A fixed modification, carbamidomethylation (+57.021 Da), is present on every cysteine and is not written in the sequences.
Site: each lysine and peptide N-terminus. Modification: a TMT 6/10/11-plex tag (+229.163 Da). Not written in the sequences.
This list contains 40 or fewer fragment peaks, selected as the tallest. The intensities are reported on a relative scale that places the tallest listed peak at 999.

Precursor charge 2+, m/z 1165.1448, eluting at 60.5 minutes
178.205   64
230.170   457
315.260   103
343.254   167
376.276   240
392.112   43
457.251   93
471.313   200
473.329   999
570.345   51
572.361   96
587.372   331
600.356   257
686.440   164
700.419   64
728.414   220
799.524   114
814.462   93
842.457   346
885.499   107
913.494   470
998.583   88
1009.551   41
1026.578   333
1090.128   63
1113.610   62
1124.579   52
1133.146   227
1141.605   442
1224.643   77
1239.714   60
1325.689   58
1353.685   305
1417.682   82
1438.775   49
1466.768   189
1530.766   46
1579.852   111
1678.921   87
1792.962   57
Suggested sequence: LQEQNAIDM(ox)EIIVNPK 99%
Modified residues: oxidation on M9
Theoretical neutral mass: 2328.2765 Da
Precursor mass error: -0.6 ppm
Share of listed intensity explained: 95%
Fragment ions:
178.205   64 (n/a)
230.170   457 (intact tag)
315.260   103 (a1+)
343.254   167 (b1+)
376.276   240 (y1+)
392.112   43 (DM(ox)E internal)
457.251   93 (n/a)
471.313   200 (b2+)
473.329   999 (y2+)
570.345   51 (y3-NH3+)
572.361   96 (a3+)
587.372   331 (y3+)
600.356   257 (b3+)
686.440   164 (y4+)
700.419   64 (a4+)
728.414   220 (b4+)
799.524   114 (y5+)
814.462   93 (a5+)
842.457   346 (b5+)
885.499   107 (a6+)
913.494   470 (b6+)
998.583   88 (a7+)
1009.551   41 (b7-NH3+)
1026.578   333 (b7+)
1090.128   63 (n/a)
1113.610   62 (a8+)
1124.579   52 (b8-NH3+)
1133.146   227 (p-CH4SO++)
1141.605   442 (b8+)
1224.643   77 (b9-CH4SO+)
1239.714   60 (y9-CH4SO+)
1325.689   58 (n/a)
1353.685   305 (b10-CH4SO+)
1417.682   82 (b10+)
1438.775   49 (n/a)
1466.768   189 (b11-CH4SO+)
1530.766   46 (b11+)
1579.852   111 (b12-CH4SO+)
1678.921   87 (b13-CH4SO+)
1792.962   57 (b14-CH4SO+)

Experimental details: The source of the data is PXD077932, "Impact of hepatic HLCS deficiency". The specimen is from Mus musculus. Sample conditions: run type: fraction series; material: liver; genotype: Hlcs floxed; time: 24 h fasted; tmt mix: eGFP-injected control and iCre-injected Hlcs liver knockout; fraction: 13. Proteolytic enzyme: trypsin. Setup: Orbitrap Fusion Lumos, HCD.